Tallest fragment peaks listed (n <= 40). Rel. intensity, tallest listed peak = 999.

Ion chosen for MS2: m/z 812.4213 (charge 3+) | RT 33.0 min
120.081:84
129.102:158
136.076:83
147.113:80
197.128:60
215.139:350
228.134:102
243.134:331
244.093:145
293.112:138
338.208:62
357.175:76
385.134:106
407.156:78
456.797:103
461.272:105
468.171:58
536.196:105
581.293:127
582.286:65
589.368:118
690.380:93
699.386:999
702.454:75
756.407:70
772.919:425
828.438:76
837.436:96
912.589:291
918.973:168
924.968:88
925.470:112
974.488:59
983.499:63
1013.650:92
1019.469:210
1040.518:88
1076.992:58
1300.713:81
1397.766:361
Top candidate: ELLNEYEFPGDDTPIIKGSAVK
Conf.: very high, 99%
Alternative assignments: none
Mods: none; Matched intensity: 87%; Cleavages seen: 13 of 21; Residues the ladder does not order: E1-L2, G10-T13, P14-I15, G18-V21
Assignments: 120.081 (Imm-F); 129.102 (y1-H2O); 136.076 (Imm-Y); 147.113 (y1); 215.139 (a2); 228.134 (LN internal); 243.134 (b2); 244.093 (NE internal); 293.112 (EY internal); 338.208 (b3-H2O); 357.175 (LNE internal); 385.134 (PGDD internal); 407.156 (NEY internal); 456.797 (y9++); 461.272 (y5); 536.196 (NEYE internal); 581.293 (b5-H2O); 589.368 (y6); 690.380 (y14-H2O++); 699.386 (y14++); 702.454 (y7); 772.919 (y15++); 828.438 (y16-H2O++); 837.436 (y16++); 912.589 (y9); 918.973 (y17++); 974.488 (y18-H2O++); 983.499 (y18++); 1040.518 (y19++); 1300.713 (y13); 1397.766 (y14)

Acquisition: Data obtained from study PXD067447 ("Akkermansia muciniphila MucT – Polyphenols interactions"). Organism: Akkermansia muciniphila ATCC BAA-835. Sample conditions: strain: MucT (ATCC BAA-835); material: cells; medium: basal medium; treatment: vehicle control; time: 12 h. Cleavage enzyme: trypsin. The spectra come from Orbitrap Exploris 480, and fragmentation was by HCD.